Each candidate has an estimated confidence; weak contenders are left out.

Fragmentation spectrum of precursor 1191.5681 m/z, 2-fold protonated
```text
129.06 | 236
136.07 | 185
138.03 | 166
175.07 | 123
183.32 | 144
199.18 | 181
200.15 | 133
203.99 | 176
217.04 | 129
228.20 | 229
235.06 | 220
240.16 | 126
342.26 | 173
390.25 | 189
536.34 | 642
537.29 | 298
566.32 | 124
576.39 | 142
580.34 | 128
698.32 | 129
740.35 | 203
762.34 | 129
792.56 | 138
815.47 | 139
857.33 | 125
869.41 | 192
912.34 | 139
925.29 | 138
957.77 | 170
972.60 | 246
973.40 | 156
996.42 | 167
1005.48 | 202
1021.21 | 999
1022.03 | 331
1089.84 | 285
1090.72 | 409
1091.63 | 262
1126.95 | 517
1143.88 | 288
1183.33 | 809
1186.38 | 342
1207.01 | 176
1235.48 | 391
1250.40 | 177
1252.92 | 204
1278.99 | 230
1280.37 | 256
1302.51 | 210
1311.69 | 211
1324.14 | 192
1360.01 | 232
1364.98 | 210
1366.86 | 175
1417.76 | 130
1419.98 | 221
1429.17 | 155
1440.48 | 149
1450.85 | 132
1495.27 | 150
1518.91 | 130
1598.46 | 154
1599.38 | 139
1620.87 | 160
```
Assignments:
- 536.34: y4
- 740.35: y6
- 869.41: y7
- 1620.87: y13
- 1021.21: y16++
- 228.20: b2
- 342.26: b3
- 576.39: b5
- 762.34: b6
- 1005.48: b8
- 1366.86: b11
- 129.06: y1-H2O
- 1235.48: b10-H2O
- 972.60: y15++ or b16++
- 136.07: imm(Y)
- 537.29: y4 13C
Interpretation: NLNPHWNETFLFEGFPYEK (confidence 0.99)
Modifications: none; Elemental formula: C114H152N26O31; Cleavages seen: 9 of 18; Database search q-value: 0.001; Source protein: Synaptotagmin-7 (Syt7, Q9R0N7); Taxon: Mus musculus; Order not fixed by the main ion series: N1-L2, P4-H5, N7-E8, T9-L11, G14-F15, P16-K19

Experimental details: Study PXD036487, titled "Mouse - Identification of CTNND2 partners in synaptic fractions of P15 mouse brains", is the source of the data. Sample origin: Mus musculus. Sample details: strain: Swiss; material: brain synaptic membrane fraction; time: postnatal day 15. Peptides were produced with trypsin as the protease. Fragmentation was carried out by HCD, with Orbitrap Fusion as the instrument. Fragment tolerance: 0.5 m/z.